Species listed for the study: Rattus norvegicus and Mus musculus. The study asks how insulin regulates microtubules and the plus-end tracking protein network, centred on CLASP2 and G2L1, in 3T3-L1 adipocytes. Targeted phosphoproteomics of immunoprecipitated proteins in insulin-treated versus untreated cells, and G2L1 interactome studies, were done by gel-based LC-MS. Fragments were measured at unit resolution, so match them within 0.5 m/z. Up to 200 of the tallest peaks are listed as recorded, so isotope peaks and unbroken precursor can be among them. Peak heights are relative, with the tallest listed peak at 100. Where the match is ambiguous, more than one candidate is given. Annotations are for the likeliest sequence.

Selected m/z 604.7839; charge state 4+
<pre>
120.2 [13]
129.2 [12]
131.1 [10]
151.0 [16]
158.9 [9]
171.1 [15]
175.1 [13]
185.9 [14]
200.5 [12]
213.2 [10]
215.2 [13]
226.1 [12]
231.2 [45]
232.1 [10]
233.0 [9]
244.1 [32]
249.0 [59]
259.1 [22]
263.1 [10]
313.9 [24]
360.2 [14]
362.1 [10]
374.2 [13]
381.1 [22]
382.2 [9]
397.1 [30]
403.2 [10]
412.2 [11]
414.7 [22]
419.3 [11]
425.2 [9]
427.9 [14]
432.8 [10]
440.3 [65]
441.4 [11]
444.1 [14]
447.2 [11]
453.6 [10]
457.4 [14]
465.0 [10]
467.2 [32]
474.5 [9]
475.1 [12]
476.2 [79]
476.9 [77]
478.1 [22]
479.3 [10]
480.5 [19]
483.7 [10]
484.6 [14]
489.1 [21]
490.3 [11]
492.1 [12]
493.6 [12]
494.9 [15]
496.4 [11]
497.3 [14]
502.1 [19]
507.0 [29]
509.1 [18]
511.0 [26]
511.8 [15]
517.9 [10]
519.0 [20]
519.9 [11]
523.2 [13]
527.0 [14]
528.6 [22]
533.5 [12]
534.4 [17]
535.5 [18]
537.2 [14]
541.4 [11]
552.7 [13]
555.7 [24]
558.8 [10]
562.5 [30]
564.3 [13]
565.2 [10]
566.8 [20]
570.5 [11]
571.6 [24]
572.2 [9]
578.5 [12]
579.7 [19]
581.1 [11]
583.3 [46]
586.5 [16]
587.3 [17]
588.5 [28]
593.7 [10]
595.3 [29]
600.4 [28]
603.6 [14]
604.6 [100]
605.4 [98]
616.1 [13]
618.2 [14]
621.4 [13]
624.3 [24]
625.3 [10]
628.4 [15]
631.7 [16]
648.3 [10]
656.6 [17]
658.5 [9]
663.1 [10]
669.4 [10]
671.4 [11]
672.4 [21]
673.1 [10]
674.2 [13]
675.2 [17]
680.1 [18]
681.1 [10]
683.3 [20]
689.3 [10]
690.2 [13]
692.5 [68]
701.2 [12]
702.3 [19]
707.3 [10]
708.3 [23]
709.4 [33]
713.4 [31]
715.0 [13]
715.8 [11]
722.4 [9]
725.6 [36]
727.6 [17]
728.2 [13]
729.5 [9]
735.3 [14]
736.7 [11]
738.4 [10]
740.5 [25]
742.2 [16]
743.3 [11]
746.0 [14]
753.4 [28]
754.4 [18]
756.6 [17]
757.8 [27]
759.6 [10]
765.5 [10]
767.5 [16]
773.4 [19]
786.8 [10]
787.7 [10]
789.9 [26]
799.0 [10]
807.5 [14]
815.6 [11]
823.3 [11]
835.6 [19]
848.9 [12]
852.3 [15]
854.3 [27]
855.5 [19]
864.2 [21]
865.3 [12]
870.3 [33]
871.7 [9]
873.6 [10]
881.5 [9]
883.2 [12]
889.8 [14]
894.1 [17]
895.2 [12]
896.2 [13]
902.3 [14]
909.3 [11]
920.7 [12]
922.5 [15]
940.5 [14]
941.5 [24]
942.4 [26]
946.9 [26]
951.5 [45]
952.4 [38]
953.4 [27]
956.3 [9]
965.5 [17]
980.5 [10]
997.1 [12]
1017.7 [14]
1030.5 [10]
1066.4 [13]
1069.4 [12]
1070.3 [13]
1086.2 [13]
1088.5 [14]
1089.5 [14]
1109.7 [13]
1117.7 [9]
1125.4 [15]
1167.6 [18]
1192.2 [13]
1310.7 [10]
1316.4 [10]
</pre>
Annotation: 244.1 is y2 | 381.1 is y3 | 624.3 is y5 | 753.4 is y6 | 854.3 is y7 | 951.5 is y8 | 1066.4 is y9 | 583.3 is y10(2+) | 725.6 is y12(2+) | 789.9 is y13(2+) | 946.9 is y16(2+) | 249.0 is a2 | 600.4 is precursor-H2O(4+) | 625.3 is y5 13C | 855.5 is y7 13C
Potential peptides: {"EFTM[Oxidation]AEIEHFVDPTEKDHPK": "99%"}
Monoisotopic mass: 2415.1053 Da; Precursor mass error: +0.5 ppm; Neutral mass: 2415.106 Da; Order not shown by the fragments: E1-M4, A5-I7, H9-F10, K16-D17, P19-K20